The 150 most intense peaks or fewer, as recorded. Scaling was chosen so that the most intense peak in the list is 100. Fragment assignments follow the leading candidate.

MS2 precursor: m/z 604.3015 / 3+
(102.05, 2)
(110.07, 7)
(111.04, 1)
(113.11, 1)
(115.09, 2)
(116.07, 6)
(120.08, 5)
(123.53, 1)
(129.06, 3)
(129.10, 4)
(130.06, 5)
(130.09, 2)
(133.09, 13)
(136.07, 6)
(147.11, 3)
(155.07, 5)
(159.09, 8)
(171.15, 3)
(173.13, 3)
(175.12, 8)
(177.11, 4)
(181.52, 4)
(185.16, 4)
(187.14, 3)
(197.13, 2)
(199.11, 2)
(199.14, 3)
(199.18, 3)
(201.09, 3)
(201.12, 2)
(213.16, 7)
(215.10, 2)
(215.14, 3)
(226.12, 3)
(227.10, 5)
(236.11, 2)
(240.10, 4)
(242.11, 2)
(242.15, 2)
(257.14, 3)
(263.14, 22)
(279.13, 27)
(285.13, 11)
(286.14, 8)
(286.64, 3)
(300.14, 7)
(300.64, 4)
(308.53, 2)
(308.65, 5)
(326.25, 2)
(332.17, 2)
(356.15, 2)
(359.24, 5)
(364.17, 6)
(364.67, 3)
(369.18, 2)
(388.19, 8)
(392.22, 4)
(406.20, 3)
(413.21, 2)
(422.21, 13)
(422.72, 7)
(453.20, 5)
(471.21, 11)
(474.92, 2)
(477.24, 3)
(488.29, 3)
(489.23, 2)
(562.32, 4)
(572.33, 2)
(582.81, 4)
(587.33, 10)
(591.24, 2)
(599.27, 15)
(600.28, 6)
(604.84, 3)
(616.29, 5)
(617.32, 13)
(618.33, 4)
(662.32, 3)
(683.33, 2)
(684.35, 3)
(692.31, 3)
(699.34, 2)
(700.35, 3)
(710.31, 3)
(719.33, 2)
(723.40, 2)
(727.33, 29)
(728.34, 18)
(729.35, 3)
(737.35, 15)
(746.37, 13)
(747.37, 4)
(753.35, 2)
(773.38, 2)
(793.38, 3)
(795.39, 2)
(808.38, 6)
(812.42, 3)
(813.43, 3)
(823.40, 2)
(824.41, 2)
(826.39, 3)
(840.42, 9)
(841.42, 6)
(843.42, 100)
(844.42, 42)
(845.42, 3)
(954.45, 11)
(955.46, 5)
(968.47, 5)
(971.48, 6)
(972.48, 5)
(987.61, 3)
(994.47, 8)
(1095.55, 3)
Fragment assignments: 843.42 is y_7+, 844.42 is y_7+ 13C, 727.33 is b_5+, 728.34 is b_5+ 13C, 599.27 is b_4+, 617.32 is y_5+, 746.37 is y_6+, 422.21 is y_7++, 471.21 is b_3+, 954.45 is y_8-NH3+, 285.13 is b_2+, 840.42 is b_6+, 159.09 is imm. W, 175.12 is y_1+, 300.14 is b_4++, 422.72 is y_7++ 13C, 110.07 is imm. H, 600.28 is b_4+ 13C, 841.42 is b_6+ 13C, 971.48 is y_8+, 364.17 is b_5++, 955.46 is y_8-NH3+ 13C, 968.47 is b_7+, 120.08 is imm. F, 227.10 is b_3-H2O++, 453.20 is b_3-H2O+, 359.24 is y_3+, 972.48 is y_8+ 13C, 747.37 is y_6+ 13C, 300.64 is b_4++ 13C, 618.33 is y_5+ 13C, 488.29 is y_4+, 710.31 is b_5-NH3+, 826.39 is y_7-NH3+, 812.42 is a_6+, 364.67 is b_5++ 13C, 257.14 is a_2+, 477.24 is y_8-H2O++, 813.43 is a_6+ 13C, 201.09 is int EA, 226.12 is int QP, 413.21 is y_7-H2O++, 823.40 is b_6-NH3+, 699.34 is a_5+, 356.15 is int PEE, 242.15 is int QL, 753.35 is b_12-H2O++, 236.11 is b_3++, 102.05 is imm. E
Proposed sequence: HFWQQLQPEEEALR, probability 99%
Mods: none | Monoisotopic mass: 1809.8798 Da | Intensity explained: 59% | Backbone bonds with an ion: 11 of 13 | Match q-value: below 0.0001 | Order not shown by the fragments: H1-F2, A12-L13

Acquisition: The origin of the sample is Toxoplasma gondii ME49. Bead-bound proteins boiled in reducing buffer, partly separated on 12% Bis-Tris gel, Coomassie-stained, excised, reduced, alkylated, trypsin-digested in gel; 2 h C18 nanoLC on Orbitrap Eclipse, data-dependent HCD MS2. Sample details: strain: ME49; extract: in-gel tryptic digest. Digestion of the proteins employed trypsin. For these measurements the instrument was Orbitrap Eclipse.